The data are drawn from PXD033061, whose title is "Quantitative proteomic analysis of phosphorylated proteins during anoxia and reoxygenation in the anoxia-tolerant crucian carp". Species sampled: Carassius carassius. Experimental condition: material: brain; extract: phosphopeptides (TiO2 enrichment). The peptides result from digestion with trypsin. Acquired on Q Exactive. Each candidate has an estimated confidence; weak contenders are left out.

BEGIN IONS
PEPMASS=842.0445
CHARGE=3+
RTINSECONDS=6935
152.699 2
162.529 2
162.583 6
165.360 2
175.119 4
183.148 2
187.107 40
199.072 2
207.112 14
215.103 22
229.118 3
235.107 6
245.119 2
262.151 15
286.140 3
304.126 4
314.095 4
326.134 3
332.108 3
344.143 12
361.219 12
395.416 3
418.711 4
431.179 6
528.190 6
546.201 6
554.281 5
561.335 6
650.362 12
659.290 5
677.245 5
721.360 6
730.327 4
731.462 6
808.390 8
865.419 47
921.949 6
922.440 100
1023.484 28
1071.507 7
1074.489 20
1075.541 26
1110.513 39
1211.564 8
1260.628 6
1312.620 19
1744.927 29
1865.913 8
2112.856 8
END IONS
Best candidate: DVESDLASYTMTTSTGGSC[Carbamidomethyl]TVVSR
How sure: confident
Chemical formula: C101H166N28O43S2
Calculated monoisotopic mass: 2523.1105 Da
Share of listed intensity explained: 68%
Bonds covered: 18 of 23
Order not shown by the fragments: D1-V2, S8-M11, T20-V21
Fragment ions:
  175.119 y1
  262.151 y2
  361.219 y3
  561.335 y5
  721.360 y6
  808.390 y7
  865.419 y8
  922.440 y9
  1023.484 y10
  1110.513 y11
  1211.564 y12
  1312.620 y13
  215.103 b2
  344.143 b3
  431.179 b4
  546.201 b5
  659.290 b6
  730.327 b7
  326.134 b3-H2O
  528.190 b5-H2O
  187.107 a2
  229.118 internal-VE
  314.095 internal-ESD-H2O
  332.108 internal-ESD